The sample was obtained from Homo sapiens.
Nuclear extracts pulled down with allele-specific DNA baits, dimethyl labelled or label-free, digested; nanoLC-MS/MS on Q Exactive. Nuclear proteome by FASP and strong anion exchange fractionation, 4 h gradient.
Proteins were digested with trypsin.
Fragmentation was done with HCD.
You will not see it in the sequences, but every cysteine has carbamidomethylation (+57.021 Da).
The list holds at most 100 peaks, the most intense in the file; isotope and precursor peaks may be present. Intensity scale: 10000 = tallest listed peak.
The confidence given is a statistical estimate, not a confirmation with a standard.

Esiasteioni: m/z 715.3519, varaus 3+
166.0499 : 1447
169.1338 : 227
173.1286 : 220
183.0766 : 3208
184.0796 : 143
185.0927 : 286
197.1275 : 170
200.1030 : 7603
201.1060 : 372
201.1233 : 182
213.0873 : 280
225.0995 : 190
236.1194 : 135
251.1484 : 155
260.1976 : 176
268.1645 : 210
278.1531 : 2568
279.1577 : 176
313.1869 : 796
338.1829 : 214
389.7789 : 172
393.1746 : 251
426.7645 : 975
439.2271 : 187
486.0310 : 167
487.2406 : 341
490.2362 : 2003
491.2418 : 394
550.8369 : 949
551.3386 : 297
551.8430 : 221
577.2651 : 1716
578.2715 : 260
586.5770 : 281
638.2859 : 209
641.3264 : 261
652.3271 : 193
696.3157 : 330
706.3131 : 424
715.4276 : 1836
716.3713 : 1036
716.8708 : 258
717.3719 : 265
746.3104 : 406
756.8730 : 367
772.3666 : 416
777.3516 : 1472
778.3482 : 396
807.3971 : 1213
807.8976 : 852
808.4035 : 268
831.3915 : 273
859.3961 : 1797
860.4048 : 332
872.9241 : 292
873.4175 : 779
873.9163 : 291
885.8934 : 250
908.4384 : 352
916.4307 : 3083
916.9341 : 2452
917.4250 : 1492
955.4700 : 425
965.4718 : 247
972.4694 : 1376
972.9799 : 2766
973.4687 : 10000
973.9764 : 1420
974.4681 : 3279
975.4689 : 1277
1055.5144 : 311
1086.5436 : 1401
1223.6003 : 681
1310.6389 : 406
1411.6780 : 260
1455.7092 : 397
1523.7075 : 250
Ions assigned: 973.4687 (y9), 200.1030 (b2), 974.4681 (y9 iso1), 183.0766 (b2-NH3), 916.4307 (y17²⁺), 972.9799 (y18²⁺), 278.1531 (y2), 916.9341 (y17²⁺ iso1), 490.2362 (y4), 859.3961 (y8-NH3), 577.2651 (y5), 777.3516 (y7), 1086.5436 (y10), 975.4689 (y9 iso2), 807.3971 (y15²⁺), 807.8976 (y15²⁺ iso1), 313.1869 (b3), 1223.6003 (y11), 955.4700 (y9-H2O), 706.3131 (y6), 1310.6389 (y12), 778.3482 (y7 iso1), 491.2418 (y4 iso1), 201.1060 (b2 iso1), 756.8730 (y14²⁺), 487.2406 (y9²⁺), 860.4048 (y8-NH3 iso1), 872.9241 (y16²⁺), 185.0927 (internal SP), 213.0873 (internal PD), 808.4035 (y15²⁺ iso2), 1411.6780 (y13), 578.2715 (y5 iso1), 393.1746 (y3), 169.1338 (internal PV-CO), 173.1286 (internal IS-CO), 338.1829 (internal SHL), 268.1645 (internal PVA), 225.0995 (internal SH), 439.2271 (internal TSHL), 201.1233 (internal IS), 279.1577 (y2 iso1), 197.1275 (internal PV), 251.1484 (internal HL), 184.0796 (b2-NH3 iso1)
Potential peptides:
* AQISMTTTSHLPVAESPDMK | 99%
Precursor error: +2.3 ppm
Bonds covered: 16 of 19
From protein: ETS homologous factor (EHF, Q9NZC4)
Protein positions: 169-188